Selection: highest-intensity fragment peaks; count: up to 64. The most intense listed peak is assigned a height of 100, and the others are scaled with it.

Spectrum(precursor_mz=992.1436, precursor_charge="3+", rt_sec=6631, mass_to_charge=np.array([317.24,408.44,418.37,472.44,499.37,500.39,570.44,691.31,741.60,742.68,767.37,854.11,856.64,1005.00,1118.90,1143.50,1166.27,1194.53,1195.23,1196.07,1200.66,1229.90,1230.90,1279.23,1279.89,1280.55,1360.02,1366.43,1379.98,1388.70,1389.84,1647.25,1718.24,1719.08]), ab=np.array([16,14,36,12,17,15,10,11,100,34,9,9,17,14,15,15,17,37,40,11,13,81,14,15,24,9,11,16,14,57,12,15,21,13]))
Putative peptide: TVGC(cam)VAGDEESYTVFKDLFDPIIQDR, 90%
Mods: carbamidomethylation on C4 | Molecular formula: C131H200N32O45S | Calculated mass: 2973.4066 Da | Precursor mass error: +0.8 ppm | Matched intensity: 48% | Bonds covered: 6 of 25 | Residues whose order the peaks leave open: T1-V5, G7-Y12, T13-F15, K16-F19, P21-R26
Ions assigned:
- y3 or b4, 418.37
- b5-H2O, 499.37
- b6-H2O, 570.44
- y6, 741.60
- y6 iso1, 742.68
- y14++, 854.11
- y7, 856.64
- y20++, 1194.53
- y21++, 1229.90
- y22++ or b23++, 1279.23
- y11, 1360.02

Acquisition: The sample was digested using trypsin. The fragment scans are low resolution (about ±0.5 m/z).